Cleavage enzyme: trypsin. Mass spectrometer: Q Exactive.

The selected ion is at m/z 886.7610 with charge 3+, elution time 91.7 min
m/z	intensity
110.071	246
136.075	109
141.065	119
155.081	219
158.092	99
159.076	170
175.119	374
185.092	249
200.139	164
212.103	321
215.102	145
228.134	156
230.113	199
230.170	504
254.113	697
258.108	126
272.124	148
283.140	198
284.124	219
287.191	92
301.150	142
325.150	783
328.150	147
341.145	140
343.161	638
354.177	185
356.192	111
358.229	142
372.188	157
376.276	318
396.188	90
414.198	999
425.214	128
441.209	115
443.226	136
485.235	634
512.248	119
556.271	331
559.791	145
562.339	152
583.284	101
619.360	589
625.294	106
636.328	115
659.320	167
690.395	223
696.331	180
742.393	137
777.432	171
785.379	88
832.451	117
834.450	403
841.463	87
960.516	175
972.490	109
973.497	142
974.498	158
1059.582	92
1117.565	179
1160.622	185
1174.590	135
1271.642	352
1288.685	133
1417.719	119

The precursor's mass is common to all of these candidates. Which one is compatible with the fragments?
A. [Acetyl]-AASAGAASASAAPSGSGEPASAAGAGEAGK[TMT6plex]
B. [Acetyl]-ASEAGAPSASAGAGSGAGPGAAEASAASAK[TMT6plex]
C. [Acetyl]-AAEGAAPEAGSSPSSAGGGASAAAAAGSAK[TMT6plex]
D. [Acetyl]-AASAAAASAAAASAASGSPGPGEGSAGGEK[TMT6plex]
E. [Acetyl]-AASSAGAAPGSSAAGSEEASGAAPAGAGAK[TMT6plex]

[Acetyl]-AASAAAASAAAASAASGSPGPGEGSAGGEK[TMT6plex], listed as D.

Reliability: 99%
Marked peaks:
141.065: int. AS-H2O
155.081: int. PG
159.076: int. AS
185.092: b2
212.103: int. GPG
230.113: int. ASA
230.170: cleaved tag
254.113: b3-H2O
272.124: b3
284.124: int. PGE
301.150: int. ASAA
325.150: b4-H2O
341.145: int. GPGE
343.161: b4
376.276: y1
396.188: b5-H2O
414.198: b5
485.235: b6
556.271: b7
562.339: y3
619.360: y4
625.294: b8-H2O
636.328: y12++
690.395: y5
696.331: b9-H2O
777.432: y6
785.379: b10
834.450: y7
1117.565: y10
1174.590: y11
1271.642: y12